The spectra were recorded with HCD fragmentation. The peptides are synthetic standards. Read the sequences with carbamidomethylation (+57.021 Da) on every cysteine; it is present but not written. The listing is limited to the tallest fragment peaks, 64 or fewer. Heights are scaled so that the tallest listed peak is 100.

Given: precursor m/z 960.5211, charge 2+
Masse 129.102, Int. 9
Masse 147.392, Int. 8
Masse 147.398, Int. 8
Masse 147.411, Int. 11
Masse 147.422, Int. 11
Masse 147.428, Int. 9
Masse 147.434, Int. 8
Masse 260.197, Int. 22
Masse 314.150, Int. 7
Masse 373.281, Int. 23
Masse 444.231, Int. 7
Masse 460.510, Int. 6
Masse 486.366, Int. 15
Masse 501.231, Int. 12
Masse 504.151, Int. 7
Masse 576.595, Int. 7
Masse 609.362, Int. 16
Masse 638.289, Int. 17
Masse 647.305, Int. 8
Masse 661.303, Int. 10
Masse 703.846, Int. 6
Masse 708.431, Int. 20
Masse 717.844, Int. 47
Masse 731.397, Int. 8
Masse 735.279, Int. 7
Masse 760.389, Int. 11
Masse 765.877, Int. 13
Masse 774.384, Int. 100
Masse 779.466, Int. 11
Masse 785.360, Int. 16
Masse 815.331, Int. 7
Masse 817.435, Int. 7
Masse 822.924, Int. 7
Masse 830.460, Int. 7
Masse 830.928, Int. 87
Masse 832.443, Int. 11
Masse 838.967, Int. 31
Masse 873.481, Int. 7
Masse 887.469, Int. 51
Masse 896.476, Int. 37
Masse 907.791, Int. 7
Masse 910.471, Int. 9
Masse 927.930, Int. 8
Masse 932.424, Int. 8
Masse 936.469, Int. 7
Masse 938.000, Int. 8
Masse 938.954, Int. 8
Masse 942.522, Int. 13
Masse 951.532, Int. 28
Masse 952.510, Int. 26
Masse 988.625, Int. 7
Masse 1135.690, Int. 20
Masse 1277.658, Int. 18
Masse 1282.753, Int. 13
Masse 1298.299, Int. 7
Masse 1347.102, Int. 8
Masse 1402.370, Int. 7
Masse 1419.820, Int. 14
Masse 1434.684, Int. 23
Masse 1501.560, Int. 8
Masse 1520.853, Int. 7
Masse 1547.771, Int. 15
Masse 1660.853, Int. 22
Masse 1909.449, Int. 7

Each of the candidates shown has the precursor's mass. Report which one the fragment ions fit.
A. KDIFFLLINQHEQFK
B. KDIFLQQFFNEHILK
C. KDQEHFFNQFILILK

The answer is C, KDQEHFFNQFILILK.

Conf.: near certain
Identified fragments: 129.10 is y1-H2O; 260.20 is y2; 373.28 is y3; 486.37 is y4; 501.23 is b4; 638.29 is b5; 661.30 is b10^2; 717.84 is b11^2; 765.88 is b12-NH3^2; 774.38 is b12^2; 785.36 is b6; 830.93 is b13^2; 838.97 is y13^2; 887.47 is b14^2; 896.48 is y14^2; 932.42 is b7; 988.63 is y8; 1135.69 is y9; 1282.75 is y10; 1419.82 is y11; 1434.68 is b11; 1547.77 is b12; 1660.85 is b13